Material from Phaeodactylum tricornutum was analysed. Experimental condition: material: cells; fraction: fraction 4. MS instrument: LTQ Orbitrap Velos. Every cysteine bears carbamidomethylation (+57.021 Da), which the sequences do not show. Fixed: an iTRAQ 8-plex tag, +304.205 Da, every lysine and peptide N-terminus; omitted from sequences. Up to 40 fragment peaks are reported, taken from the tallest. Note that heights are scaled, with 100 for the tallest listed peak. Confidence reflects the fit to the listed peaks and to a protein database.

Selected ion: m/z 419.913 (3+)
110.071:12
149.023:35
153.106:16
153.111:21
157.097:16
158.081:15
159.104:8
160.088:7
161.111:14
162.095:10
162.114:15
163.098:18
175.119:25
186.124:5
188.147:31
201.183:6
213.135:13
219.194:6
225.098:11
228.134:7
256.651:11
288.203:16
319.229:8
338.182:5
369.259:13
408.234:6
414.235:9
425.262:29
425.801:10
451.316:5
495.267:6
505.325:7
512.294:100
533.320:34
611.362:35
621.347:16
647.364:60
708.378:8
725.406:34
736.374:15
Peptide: DINVSHLR
Estimated confidence: 0.99
Matched intensity: 60%
Bonds covered: 6 of 7
Neutral mass: 1256.717 Da
Order taken from the database: D1-I2
Ion assignments:
y1: 175.119
y2: 288.203
y3: 425.262
y3^2: 213.135
y4: 512.294
y4^2: 256.651
y5: 611.362
y6: 725.406
b2: 533.320
b3: 647.364
y3-17: 408.234
y4-17: 495.267
y6-17: 708.378
a2: 505.325
p-17^3: 414.235
internal-SH: 225.098
internal-IN: 228.134
internal-SHL: 338.182
imm H: 110.071